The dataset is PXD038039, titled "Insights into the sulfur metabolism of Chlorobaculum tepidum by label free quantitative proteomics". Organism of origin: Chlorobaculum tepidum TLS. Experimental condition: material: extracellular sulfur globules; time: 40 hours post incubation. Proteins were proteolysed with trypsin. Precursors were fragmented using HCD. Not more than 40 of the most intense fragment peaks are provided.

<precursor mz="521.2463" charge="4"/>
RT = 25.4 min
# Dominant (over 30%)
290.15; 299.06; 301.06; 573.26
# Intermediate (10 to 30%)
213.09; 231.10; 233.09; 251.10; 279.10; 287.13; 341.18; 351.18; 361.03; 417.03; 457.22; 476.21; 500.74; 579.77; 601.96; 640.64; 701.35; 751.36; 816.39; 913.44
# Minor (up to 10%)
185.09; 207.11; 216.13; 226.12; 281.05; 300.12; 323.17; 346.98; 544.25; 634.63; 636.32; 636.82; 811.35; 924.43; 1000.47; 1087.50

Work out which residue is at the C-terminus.
The residue is arginine (R).

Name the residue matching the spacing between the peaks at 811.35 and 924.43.
The distance between the peaks is 113.08, which fits the residue mass of leucine or isoleucine (L/I), 113.08.

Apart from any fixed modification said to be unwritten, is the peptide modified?
Nope.

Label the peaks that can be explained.
y2 +DR: 290.15
y4 +AD: 476.21
y5 +P: 573.26
y5 2+: 287.13
y6 +K: 701.35
y6 2+: 351.18
y7 +D: 816.39
y8 +P: 913.44
y8 2+: 457.22
y9 +S: 1000.47
y9 2+: 500.74
y10 +S: 1087.50
y10 2+: 544.25
y11 2+ +A: 579.77
y12 2+ +L: 636.32
y14 2+ +TE: 751.36
y17 3+ +SSK: 601.96
b2 +YD: 279.10
b7: 811.35
b8 +L: 924.43
a2: 251.10
int SP: 185.09
int PD: 213.09
int SK: 216.13
int TE: 231.10
int SPD: 300.12
int PDK: 341.18
y12 2+ iso1: 636.82

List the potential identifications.
#1 YDSSKTELASSPDKPADDR (99%)